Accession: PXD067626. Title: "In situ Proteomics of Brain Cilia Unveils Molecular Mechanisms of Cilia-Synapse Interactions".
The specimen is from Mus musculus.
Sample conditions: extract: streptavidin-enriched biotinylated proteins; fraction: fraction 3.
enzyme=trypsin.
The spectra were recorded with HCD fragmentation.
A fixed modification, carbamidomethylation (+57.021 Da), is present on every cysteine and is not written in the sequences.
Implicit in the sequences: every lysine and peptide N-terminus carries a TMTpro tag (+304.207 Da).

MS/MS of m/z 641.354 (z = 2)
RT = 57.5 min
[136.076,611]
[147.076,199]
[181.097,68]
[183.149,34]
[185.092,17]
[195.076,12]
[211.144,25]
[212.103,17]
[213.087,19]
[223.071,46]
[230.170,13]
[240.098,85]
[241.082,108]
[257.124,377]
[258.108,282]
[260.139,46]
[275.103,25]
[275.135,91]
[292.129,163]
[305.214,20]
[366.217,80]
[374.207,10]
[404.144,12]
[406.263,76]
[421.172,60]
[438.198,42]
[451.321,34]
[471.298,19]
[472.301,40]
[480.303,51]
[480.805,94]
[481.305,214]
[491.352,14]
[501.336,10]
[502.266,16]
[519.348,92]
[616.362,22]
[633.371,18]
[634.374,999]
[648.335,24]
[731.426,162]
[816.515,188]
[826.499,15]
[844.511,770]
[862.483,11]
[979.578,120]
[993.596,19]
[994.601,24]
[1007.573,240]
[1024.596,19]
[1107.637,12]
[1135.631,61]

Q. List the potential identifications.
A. TLDPLYQQ
Probability: 0.99

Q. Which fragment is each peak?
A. 136.076: immonium Y; 147.076: y1; 183.149: internal PL-CO; 185.092: internal DP-CO; 211.144: internal PL; 213.087: internal DP; 257.124: y2-H2O; 258.108: y2-NH3; 275.135: y2; 292.129: internal YQ; 305.214: tag ion; 374.207: internal PLY; 406.263: b1; 421.172: y3-NH3; 438.198: y3; 491.352: a2; 501.336: b2-H2O; 502.266: internal PLYQ; 519.348: b2; 616.362: b3-H2O; 634.374: b3; 648.335: y5; 731.426: b4; 816.515: a5; 826.499: b5-H2O; 844.511: b5; 979.578: a6; 1007.573: b6; 1107.637: a7; 1135.631: b7

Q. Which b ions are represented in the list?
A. b1, b2, b3, b4, b5, b6 and b7.

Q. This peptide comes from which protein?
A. Regulating synaptic membrane exocytosis protein 1 (Rims1, Q99NE5), residues 1370 to 1377.

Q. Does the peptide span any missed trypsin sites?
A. No site was missed.